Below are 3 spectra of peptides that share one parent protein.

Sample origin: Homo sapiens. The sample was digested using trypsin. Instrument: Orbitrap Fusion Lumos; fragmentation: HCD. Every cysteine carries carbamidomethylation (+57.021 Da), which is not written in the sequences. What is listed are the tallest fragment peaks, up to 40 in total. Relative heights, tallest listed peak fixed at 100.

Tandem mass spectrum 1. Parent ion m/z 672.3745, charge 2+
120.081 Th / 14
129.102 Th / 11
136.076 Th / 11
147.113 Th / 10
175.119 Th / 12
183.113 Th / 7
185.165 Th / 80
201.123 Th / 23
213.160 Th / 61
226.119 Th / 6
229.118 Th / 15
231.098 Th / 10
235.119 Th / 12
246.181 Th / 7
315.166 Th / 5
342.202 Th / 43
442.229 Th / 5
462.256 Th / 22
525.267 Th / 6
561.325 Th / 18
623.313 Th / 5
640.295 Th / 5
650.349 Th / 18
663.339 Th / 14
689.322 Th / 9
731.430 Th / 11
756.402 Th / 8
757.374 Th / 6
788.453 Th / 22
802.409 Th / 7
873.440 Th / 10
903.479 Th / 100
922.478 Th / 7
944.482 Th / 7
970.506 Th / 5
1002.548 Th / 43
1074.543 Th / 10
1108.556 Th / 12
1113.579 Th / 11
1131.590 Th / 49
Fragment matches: {"y9": 903.479, "a2": 185.165, "b2": 213.160, "y11": 1131.590, "y10": 1002.548, "b3": 342.202, "int. VE-CO": 201.123, "y4": 462.256, "y8": 788.453, "y5": 561.325, "int. VE": 229.118, "y11-H2O": 1113.579, "y1-H2O": 129.102, "y7": 731.430, "y1": 147.113, "y2": 246.181}
Candidate sequences:
- LVEVDGGIVSEVK - confident

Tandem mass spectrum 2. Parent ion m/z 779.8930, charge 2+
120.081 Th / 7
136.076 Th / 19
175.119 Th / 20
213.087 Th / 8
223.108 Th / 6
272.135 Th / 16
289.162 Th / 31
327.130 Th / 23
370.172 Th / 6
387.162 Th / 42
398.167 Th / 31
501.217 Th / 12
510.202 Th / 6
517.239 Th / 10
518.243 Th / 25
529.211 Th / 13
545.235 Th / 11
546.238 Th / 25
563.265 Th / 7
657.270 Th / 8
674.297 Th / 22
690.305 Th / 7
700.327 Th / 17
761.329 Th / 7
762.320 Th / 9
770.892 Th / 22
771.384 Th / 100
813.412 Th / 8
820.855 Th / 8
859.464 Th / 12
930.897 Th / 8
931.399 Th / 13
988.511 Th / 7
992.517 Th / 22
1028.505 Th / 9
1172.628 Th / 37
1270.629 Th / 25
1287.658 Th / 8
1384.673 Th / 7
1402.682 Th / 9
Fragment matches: {"precursor-NH3 2+": 771.384, "b3": 387.162, "y10": 1172.628, "y2": 289.162, "b11": 1270.629, "precursor-H2O 2+": 770.892, "y1": 175.119, "b6": 700.327, "b2": 272.135, "y7": 859.464, "y12": 1402.682, "b9": 1028.505, "y11": 1287.658, "b7": 813.412, "y8": 988.511, "b12": 1384.673}
Candidate sequences:
- RDN[Deamidated]ALELSQLENR - confident

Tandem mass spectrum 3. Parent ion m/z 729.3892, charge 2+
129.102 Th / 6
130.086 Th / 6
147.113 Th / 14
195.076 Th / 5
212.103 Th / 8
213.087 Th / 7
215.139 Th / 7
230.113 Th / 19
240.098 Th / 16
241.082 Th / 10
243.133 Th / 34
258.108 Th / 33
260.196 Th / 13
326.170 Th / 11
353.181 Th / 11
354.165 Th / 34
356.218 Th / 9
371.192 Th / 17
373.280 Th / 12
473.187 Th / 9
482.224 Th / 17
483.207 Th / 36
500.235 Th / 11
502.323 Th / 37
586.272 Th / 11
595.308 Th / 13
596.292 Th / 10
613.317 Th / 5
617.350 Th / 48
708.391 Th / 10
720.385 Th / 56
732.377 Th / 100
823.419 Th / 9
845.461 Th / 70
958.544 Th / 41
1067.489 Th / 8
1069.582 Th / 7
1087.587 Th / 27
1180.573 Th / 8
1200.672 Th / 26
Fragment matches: {"y6": 732.377, "y7": 845.461, "precursor-H2O 2+": 720.385, "y5": 617.350, "y8": 958.544, "y4": 502.323, "b4-NH3": 483.207, "int. EL": 243.133, "b3-NH3": 354.165, "b2": 258.108, "y9": 1087.587, "y10": 1200.672, "a2": 230.113, "b4-H2O": 482.224, "b3": 371.192, "b2-H2O": 240.098, "y1": 147.113, "y2": 260.196, "b5-H2O": 595.308, "y3": 373.280, "b3-H2O": 353.181, "b4": 500.235, "b5-NH3": 596.292, "b6-H2O": 708.391, "b2-NH3": 241.082, "int. LEL": 356.218, "int. LN[Deamidated]N[Deamidated]E": 473.187, "b7-H2O": 823.419, "b10-H2O": 1180.573, "b9-H2O": 1067.489, "y9-H2O": 1069.582, "int. EL-CO": 215.139, "y1-H2O": 129.102, "y1-NH3": 130.086, "b5": 613.317}
Candidate sequences:
- QELELLN[Deamidated]N[Deamidated]ELLK - confident

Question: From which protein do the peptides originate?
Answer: Angiopoietin-related protein 2 (ANGPTL2, Q9UKU9).

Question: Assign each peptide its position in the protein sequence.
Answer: QELELLNNELLK (87-98), LVEVDGGIVSEVK (109-121), RDNALELSQLENR (149-161).

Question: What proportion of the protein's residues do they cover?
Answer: A total of 38 of 493 residues (8%).